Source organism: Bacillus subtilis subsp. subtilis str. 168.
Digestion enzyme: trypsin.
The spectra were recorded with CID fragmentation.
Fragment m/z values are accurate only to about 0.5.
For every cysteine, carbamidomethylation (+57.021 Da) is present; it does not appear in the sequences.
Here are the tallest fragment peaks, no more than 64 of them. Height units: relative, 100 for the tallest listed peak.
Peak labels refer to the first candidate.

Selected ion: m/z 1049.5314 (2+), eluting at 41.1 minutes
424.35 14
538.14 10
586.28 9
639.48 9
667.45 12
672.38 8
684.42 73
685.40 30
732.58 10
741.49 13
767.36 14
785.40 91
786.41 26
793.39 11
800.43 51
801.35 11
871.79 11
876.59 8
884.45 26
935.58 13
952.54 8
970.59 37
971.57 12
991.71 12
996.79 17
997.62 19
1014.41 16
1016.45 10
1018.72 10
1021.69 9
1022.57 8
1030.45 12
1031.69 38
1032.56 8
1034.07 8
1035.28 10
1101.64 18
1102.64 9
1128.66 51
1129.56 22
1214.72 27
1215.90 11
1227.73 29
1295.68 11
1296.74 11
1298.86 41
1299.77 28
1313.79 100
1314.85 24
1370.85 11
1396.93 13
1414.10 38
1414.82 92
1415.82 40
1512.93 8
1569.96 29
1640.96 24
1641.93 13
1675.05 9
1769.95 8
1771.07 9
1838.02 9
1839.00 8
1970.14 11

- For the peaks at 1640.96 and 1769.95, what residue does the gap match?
  The residue mass of glutamate (E) is 129.04, which matches the gap of 128.99.

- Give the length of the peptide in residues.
  The peptide is 19 residues long.

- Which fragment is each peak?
  424.35 = y3 +YNK | 684.42 = y5 +PY | 785.40 = y6 +T | 884.45 = y7 +V | 997.62 = y8 +L | 1128.66 = y9 +M | 1227.73 = y10 +V | 1298.86 = y11 +A | 1512.93 = y13 +VD | 1569.96 = y14 +G | 1640.96 = y15 +A | 1769.95 = y16 +E | 1970.14 = y18 +AE | 586.28 = b6 | 685.40 = b7 +V | 800.43 = b8 +D | 970.59 = b10 +AV | 1101.64 = b11 +M | 1214.72 = b12 +L | 1313.79 = b13 +V | 1414.82 = b14 +T | 1675.05 = b16 +PY | 1838.02 = b17 +Y | 876.59 = y16-H2O 2+ | 952.54 = b10-H2O | 1295.68 = b13-H2O | 667.45 = b7-H2O or y5-NH3 | 786.41 = y6 13C | 801.35 = b8 13C | 971.57 = b10 13C | 1102.64 = b11 13C | 1129.56 = y9 13C | 1215.90 = b12 13C | 1299.77 = y11 13C | 1314.85 = b13 13C | 1415.82 = b14 13C | 1641.93 = y15 13C | 1771.07 = y16 13C | 1839.00 = b17 13C

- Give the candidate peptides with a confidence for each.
  KAEEAGVDAVMLVTPYYNK
How sure: very high
Alternatives: nothing close

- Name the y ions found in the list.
  y3, y5, y6, y7, y8, y9, y10, y11, y13, y14, y15, y16 and y18.

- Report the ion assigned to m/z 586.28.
  The peak at m/z 586.28 belongs to b6, i.e. the first 6 residues (KAEEAG), charge 1+.

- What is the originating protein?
  4-hydroxy-tetrahydrodipicolinate synthase (dapA, Q04796), residues 92 to 110.

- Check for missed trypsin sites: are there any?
  1, C-terminal to K1.